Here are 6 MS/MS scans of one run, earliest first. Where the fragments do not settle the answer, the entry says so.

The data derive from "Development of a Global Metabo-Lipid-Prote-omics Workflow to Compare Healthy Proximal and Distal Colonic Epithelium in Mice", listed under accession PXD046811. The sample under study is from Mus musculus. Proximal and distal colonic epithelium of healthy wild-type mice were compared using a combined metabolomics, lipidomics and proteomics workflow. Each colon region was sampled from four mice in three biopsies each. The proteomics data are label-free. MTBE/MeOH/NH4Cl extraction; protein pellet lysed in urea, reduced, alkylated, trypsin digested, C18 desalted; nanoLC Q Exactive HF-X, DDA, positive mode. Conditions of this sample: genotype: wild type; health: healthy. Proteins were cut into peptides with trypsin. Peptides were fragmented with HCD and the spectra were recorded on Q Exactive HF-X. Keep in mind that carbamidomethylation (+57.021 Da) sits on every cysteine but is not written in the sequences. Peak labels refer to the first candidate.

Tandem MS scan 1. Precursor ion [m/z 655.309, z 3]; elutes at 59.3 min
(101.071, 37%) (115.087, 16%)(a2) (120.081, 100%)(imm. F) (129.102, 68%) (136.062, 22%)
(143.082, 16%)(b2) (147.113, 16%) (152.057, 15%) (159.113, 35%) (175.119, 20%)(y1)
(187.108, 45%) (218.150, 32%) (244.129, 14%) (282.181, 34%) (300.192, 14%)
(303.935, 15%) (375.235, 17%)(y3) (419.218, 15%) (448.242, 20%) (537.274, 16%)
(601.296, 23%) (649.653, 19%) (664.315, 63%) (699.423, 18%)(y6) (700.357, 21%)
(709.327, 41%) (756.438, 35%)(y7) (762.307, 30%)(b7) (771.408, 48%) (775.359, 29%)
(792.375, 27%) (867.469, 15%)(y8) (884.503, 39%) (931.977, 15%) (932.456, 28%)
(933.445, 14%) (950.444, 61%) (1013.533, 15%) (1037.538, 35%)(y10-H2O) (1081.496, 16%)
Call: AADKDTCFSTE(-h2o)GPNLVTR
How sure: very low, 25%
Close rivals: AADKDTCFST(-h2o)EGPNLVTR, very low, 10%; AADKDTCFS(-h2o)TEGPNLVTR, very low, 5%; another sequence or form, low, 60%
The peaks do not settle the modification site.
Observed mass: 1962.905 Da

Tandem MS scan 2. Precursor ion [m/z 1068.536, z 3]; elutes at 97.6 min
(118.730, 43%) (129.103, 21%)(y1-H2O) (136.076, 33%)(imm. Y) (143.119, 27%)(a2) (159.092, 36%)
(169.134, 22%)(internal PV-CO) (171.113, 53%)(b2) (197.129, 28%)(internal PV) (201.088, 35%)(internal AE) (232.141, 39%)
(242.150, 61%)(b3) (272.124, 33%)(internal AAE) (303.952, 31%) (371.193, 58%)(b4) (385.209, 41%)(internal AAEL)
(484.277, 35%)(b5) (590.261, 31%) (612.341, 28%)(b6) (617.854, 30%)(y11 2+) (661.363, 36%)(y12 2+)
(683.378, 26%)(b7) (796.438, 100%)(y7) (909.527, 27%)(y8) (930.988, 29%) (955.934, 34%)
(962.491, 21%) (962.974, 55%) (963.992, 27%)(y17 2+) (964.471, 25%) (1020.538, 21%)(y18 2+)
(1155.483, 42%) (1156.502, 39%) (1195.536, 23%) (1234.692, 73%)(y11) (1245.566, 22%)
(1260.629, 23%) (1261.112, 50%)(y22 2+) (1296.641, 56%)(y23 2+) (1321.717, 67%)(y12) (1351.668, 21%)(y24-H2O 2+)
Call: VAAELQAGTCYINN(deam)YNVSPVELPFGGYKK
How sure: very low, 30%
Close rivals: VAAELQAGTCYIN(deam)NYNVSPVELPFGGYKK, very low, 30%; VAAELQAGTCYINNYN(deam)VSPVELPFGGYKK, very low, 25%
The peaks do not settle the modification site.
Observed mass: 3202.586 Da

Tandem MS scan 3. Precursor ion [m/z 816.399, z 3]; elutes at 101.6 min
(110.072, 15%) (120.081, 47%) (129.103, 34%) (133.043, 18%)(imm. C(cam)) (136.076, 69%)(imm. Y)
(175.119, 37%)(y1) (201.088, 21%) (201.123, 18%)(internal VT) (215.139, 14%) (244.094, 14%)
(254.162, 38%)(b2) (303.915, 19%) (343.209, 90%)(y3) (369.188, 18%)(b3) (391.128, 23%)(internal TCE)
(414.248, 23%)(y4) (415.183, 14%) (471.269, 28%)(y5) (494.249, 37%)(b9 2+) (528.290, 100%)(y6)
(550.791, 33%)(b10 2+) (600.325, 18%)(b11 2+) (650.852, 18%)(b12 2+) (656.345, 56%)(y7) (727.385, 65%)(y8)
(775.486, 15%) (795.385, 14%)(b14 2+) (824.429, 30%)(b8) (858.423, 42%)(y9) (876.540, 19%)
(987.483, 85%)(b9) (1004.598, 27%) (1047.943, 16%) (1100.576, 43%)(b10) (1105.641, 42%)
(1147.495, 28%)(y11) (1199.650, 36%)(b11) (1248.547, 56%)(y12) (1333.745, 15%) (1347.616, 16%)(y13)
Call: RPN(deam)GDILGYLVTCEMAQGGAPAR
How sure: high, 95%
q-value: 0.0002 | Observed mass: 2446.175 Da | Order not fixed by the main ion series: R1-P2, G4-G8, C13-E14, P21-A22

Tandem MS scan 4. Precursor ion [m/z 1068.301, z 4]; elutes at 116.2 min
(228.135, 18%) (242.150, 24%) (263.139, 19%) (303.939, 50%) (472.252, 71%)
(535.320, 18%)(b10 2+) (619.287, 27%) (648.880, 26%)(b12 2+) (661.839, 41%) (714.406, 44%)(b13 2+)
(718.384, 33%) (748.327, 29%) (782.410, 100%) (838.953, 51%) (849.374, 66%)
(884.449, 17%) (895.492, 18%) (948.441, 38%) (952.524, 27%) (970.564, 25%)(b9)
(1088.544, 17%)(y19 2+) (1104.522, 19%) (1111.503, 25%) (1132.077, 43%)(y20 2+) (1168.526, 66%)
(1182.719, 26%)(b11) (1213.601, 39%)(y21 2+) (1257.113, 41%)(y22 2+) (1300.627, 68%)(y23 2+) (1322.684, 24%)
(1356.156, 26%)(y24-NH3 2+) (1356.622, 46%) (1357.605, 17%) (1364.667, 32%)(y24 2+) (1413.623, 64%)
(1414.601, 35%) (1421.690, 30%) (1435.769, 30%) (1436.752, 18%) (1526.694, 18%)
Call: KLDVLSNSLVINMLQSSYSTCVLVSEENKEAVITAQER as its M+2 isotope
How sure: high, 85%
Close rivals: another sequence or form, very low, 15%
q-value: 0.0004 | Observed mass: 4269.175 Da (M+2 peak) | Order not fixed by the main ion series: K1-L9, T20-R38

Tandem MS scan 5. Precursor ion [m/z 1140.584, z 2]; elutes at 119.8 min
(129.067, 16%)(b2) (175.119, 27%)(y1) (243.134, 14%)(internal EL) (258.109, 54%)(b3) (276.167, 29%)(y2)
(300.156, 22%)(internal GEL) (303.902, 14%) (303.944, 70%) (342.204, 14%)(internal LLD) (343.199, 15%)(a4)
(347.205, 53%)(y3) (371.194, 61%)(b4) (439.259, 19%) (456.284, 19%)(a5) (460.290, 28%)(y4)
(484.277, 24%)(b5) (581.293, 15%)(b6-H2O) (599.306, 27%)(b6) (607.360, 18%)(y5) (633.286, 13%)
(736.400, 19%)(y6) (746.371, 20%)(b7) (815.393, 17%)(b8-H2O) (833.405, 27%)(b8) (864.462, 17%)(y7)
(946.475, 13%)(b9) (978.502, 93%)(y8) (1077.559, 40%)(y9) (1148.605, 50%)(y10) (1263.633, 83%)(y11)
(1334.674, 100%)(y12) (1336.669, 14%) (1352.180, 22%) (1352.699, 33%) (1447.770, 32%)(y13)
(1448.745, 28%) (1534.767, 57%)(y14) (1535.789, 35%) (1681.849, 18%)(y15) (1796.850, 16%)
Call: AGELLDFSLADAVNQEFLATR
How sure: very high, 99%
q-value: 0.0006 | Observed mass: 2279.153 Da | Specificity: one end was not made by the enzyme | Order not fixed by the main ion series: A1-G2

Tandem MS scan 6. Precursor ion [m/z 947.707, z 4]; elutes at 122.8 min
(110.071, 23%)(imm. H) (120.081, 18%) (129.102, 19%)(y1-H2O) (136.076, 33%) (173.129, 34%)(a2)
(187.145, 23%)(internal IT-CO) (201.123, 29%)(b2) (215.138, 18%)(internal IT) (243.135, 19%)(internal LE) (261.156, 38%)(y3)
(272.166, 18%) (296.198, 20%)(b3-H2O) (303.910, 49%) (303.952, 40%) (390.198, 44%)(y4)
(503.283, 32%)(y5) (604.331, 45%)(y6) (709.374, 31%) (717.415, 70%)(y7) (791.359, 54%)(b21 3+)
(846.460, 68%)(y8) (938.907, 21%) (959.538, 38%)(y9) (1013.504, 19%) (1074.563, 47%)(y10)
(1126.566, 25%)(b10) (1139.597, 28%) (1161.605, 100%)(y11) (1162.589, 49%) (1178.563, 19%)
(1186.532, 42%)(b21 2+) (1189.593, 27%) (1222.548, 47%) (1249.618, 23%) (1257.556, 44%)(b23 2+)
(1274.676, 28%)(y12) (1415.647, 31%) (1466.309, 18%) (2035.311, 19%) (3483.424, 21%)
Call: LSIMTSENHLNN(deam)SDKEVDEVDAALSDLEITLEGGK
How sure: low, 40%
Close rivals: LSIMTSENHLN(deam)NSDKEVDEVDAALSDLEITLEGGK, very low, 30%; LSIMTSEN(deam)HLNNSDKEVDEVDAALSDLEITLEGGK, very low, 10%; another sequence or form, very low, 20%
The peaks do not settle the modification site.
Observed mass: 3786.799 Da